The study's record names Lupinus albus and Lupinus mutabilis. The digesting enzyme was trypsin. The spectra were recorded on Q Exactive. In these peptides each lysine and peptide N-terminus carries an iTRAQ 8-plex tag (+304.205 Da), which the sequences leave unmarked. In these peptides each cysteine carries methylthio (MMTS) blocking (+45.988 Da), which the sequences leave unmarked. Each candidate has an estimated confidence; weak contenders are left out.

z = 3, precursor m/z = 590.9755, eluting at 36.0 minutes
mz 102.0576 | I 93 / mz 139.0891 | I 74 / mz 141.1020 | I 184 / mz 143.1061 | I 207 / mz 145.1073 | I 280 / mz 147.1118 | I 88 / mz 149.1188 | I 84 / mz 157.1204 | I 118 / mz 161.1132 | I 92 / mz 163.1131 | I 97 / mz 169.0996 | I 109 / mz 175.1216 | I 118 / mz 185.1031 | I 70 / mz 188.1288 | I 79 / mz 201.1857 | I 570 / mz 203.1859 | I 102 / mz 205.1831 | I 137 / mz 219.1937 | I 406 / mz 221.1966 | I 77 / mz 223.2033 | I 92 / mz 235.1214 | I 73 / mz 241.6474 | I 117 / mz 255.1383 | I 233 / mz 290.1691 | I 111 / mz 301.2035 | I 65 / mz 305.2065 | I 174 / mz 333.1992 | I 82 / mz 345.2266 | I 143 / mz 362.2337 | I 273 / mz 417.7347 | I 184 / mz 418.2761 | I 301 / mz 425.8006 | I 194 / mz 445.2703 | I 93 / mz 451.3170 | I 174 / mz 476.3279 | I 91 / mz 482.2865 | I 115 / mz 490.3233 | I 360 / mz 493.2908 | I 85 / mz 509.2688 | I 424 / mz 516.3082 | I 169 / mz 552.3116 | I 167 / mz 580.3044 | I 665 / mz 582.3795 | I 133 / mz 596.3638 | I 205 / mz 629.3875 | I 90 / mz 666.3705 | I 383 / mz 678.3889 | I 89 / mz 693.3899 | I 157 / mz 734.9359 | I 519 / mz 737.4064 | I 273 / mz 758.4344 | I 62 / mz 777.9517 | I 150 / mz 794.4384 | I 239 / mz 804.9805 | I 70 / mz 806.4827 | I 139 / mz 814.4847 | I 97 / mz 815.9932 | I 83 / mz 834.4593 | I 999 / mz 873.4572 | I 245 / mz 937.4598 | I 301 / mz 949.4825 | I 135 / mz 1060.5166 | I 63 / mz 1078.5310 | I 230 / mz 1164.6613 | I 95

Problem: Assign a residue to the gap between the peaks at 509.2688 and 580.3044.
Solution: The difference is 71.0356, which corresponds to alanine (A), residue mass 71.0371.

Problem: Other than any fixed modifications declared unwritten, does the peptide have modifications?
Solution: Yes, this peptide has oxidation on M2.

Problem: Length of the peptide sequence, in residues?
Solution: The peptide has 14 residues.

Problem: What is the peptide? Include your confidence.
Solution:
1. GM[Oxidation]AIEDPASPHGIR | 99%

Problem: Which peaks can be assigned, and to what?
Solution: y1 175.1216, y3 345.2266, y4 482.2865, y4++ 241.6474, y5++ 290.1691, y6 666.3705, y7 737.4064, y8 834.4593, y8++ 417.7347, y9 949.4825, y10 1078.5310, b1 362.2337, b2 509.2688, b3 580.3044, b4 693.3899, b6 937.4598, y10-H2O 1060.5166, b2-CH4SO 445.2703, b3-CH4SO 516.3082, b5-CH4SO 758.4344, b6-CH4SO 873.4572, a3 552.3116, int PH 235.1214

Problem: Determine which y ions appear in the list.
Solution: y1, y3, y4, y5, y6, y7, y8, y9 and y10.

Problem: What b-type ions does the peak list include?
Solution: b1, b2, b3, b4 and b6.